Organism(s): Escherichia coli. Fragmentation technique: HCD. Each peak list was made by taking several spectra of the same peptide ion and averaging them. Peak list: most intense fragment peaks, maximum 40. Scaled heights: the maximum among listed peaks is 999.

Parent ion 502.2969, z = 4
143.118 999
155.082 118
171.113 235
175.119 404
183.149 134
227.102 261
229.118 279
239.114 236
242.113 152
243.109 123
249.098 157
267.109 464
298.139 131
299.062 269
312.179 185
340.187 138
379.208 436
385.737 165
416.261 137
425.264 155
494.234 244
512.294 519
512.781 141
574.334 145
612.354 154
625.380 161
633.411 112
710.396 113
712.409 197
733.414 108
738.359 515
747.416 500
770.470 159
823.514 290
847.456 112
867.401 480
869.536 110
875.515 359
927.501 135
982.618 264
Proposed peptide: GVIHLLHVLPGSASLSLHR [99%]
Modified residues: none; Bonds covered: 11 of 18; Source protein: Universal stress protein UP12 (uspG, P39177); Position in protein: 32-50; Protein's organism: Escherichia coli; Order not fixed by the main ion series: G1-L6, G11-A13
Assigned peaks: [(175.12, "y1"), (242.11, "internal-PGS"), (312.18, "y2"), (385.74, "b7 2+"), (425.26, "y3"), (512.29, "y4"), (512.78, "y10 2+"), (625.38, "y5"), (633.41, "b6"), (712.41, "y6"), (770.47, "b7"), (869.54, "b8"), (927.50, "y9"), (982.62, "b9")]